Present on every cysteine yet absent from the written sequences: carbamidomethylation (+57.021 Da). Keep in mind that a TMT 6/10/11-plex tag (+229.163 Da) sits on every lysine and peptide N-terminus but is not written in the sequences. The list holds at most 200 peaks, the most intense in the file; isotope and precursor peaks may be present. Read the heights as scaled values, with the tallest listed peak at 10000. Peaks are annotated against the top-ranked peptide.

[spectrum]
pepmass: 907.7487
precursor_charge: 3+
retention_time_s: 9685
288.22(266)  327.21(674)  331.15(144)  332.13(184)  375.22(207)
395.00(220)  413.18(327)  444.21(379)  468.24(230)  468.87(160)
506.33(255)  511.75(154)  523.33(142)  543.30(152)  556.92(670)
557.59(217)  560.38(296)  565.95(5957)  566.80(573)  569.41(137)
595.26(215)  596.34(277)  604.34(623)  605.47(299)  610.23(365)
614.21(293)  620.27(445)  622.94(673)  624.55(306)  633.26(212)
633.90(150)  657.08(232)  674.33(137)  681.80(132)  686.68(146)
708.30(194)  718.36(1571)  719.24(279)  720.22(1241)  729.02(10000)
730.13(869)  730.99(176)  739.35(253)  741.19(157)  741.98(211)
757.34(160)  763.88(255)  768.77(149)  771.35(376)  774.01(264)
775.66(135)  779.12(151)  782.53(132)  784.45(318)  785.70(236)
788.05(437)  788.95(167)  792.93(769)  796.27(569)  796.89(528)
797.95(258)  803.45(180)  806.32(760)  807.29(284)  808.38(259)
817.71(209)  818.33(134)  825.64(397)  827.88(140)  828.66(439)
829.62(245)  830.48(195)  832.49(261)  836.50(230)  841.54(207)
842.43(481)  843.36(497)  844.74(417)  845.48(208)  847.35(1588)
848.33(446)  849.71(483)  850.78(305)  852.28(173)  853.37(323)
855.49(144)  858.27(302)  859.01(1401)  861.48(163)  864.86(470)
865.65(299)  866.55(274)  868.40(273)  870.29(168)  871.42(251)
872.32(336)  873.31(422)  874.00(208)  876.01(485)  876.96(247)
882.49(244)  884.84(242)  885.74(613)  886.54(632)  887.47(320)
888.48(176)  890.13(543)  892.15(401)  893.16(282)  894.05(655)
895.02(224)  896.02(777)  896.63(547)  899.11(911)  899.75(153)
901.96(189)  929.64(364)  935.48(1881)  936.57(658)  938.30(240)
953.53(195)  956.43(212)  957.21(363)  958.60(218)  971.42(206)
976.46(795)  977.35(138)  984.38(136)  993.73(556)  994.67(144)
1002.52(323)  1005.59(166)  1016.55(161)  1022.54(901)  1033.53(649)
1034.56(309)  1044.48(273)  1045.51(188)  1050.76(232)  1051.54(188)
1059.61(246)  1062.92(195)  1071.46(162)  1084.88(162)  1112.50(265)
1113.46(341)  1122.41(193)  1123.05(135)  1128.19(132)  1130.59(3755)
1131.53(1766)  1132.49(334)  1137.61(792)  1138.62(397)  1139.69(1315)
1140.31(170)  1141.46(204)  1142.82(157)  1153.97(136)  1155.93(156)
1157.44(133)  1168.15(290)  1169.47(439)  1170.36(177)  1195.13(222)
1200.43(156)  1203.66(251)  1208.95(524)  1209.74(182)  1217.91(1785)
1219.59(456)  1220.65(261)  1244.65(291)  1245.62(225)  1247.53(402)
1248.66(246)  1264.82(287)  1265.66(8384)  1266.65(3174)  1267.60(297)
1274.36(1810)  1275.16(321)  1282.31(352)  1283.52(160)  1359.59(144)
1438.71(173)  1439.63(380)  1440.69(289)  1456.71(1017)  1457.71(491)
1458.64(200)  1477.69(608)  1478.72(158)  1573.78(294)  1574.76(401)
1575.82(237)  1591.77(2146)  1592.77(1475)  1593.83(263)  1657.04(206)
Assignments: 288.22 is y2; 506.33 is b2; 565.95 is y10^2; 604.34 is y5; 605.47 is y5 M+1; 718.36 is y6; 719.24 is y6 M+1; 720.22 is y13-H2O^2 or y13-NH3^2; 729.02 is y13^2; 847.35 is y7; 848.33 is y7 M+1; 935.48 is b5; 936.57 is b5 M+1; 976.46 is y8; 977.35 is y8 M+1; 1022.54 is b6; 1033.53 is y9; 1034.56 is y9 M+1; 1130.59 is y10; 1131.53 is y10 M+1; 1137.61 is b7; 1138.62 is b7 M+1; 1139.69 is b17^2; 1217.91 is b19^2; 1244.65 is y11; 1245.62 is y11 M+1; 1265.66 is b8; 1266.65 is b8 M+1; 1274.36 is b20^2; 1456.71 is y13; 1457.71 is y13 M+1; 1477.69 is b10; 1478.72 is b10 M+1; 1591.77 is b11; 1592.77 is b11 M+1
Hits:
1. YLNWESDQPDNPGEENCGVIR 0.99
Modifications: only the fixed ones | Monoisotopic mass: 2720.2339 Da | Precursor mass error: -3.6 ppm | Cleavages seen: 15 of 20 | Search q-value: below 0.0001 | Observed mass: 2720.224 Da

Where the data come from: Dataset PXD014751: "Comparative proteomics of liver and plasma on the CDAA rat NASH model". Taxonomy: Rattus norvegicus. Liver homogenised, or plasma depleted of six abundant proteins; SDS denaturation, TCEP/iodoacetamide, acetone precipitation, trypsin/LysC digest, TMT labelling, high-pH reversed-phase fractionation into 8 fractions; nanoLC C18 75 cm, Orbitrap Fusion Lumos SPS-MS3. Digestion of the proteins employed trypsin. Fragmentation: CID; instrument: Orbitrap Fusion Lumos. Expect fragment mass errors of up to 0.5 m/z.